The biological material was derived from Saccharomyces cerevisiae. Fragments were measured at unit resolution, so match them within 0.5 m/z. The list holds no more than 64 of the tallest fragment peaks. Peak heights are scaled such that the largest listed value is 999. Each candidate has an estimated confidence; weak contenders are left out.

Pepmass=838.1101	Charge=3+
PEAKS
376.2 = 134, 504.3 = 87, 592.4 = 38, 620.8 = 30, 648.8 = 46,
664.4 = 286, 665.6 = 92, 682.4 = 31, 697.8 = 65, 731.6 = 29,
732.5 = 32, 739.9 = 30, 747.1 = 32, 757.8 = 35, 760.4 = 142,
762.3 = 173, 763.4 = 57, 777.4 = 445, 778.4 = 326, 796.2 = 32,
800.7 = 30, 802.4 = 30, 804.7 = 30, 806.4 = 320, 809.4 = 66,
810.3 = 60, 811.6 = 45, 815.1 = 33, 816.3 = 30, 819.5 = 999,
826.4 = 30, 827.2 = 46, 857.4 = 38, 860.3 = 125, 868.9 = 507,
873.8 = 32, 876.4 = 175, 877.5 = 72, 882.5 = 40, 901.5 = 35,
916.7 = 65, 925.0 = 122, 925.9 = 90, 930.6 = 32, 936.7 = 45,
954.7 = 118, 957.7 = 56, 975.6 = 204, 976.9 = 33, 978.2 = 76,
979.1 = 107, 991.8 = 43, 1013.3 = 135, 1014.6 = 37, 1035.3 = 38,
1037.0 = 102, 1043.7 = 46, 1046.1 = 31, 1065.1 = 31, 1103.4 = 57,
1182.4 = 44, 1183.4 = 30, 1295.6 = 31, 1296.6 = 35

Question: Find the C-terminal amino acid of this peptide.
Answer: K (lysine).

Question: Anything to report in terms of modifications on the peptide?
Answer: Yes, report a TMT 6/10/11-plex tag on the N-terminus, carbamidomethylation on C14 and a TMT 6/10/11-plex tag on K16.

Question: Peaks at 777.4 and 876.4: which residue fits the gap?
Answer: The peaks are 99.0 apart, matching valine (V) with residue mass 99.1.

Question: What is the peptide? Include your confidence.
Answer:
#1 [TMT6plex]-MFWDPEFINNLVIC[Carbamidomethyl]QK[TMT6plex] - 0.99

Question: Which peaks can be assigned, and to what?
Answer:
y1 376.2
y2 504.3
y3 664.4
y4-NH3 760.4
b10++ 762.3
y4 777.4
b4 809.4
b12++ 868.9
y5 876.4
y5 M+1 877.5
b13++ 925.0
b8 1295.6

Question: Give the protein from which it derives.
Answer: Lariat debranching enzyme (DBR1, P24309), residues 330 to 345.

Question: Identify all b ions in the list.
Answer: b4, b8, b10, b12 and b13.

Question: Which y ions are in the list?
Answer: y1, y2, y3, y4 and y5.

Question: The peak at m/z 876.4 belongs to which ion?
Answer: m/z: 876.4 | Ion: y5 | Description: the last 5 residues (VICQK), charge 1+